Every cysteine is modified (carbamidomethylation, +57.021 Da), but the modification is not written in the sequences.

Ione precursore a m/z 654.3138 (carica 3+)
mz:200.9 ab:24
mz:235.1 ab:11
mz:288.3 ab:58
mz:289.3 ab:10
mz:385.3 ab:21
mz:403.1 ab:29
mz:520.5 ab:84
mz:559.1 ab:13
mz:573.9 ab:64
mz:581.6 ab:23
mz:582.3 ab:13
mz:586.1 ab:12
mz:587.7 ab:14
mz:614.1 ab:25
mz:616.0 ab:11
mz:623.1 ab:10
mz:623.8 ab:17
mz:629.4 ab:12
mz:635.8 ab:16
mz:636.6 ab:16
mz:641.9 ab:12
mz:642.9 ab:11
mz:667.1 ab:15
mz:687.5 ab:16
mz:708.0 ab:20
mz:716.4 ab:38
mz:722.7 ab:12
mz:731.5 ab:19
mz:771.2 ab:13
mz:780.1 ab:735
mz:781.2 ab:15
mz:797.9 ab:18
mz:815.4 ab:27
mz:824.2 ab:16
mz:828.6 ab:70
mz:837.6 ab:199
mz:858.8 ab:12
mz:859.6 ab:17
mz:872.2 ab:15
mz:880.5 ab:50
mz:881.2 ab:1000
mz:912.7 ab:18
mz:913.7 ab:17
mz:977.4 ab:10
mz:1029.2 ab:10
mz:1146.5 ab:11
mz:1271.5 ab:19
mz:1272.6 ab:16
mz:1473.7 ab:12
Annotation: 520.5 -> y14+++, 614.1 -> b12-H2O++, 716.4 -> y6+, 780.1 -> y14++ or b15++, 837.6 -> b16++ or y15++, 881.2 -> y16++
What it could be:
- SLSDPEGEPHPVPESDLR [secure, 99%]
Precursor mass error: +1.1 ppm
Explained intensity: 71%
Bond coverage: 3 of 17
Measured neutral mass: 1959.920 Da
Residues whose order the peaks leave open: S1-L2, S3-D4, P5-V12, P13-R18

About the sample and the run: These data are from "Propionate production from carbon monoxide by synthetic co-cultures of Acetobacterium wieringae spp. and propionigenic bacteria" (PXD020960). The study covers Acetobacterium wieringae and Anaerotignum neopropionicum DSM 3847. Experimental condition: strain: Acetobacterium wieringae strain JM + Anaerotignum neopropionicum DSM 3847; material: cell pellet; treatment: carbon monoxide with 20 mM acetate; medium: basal medium with 1 mM formate, 0.1 g/L yeast extract, 20 mM acetate, CO/N2/CO2 (50:30:20) headspace; time: day 4; extract: SDS lysate, in-gel trypsin digest; fraction: gel slice 1. Enzymatic digestion was performed using trypsin. MS/MS on LTQ Orbitrap, fragmentation by CID. Expect fragment mass errors of up to 0.5 m/z.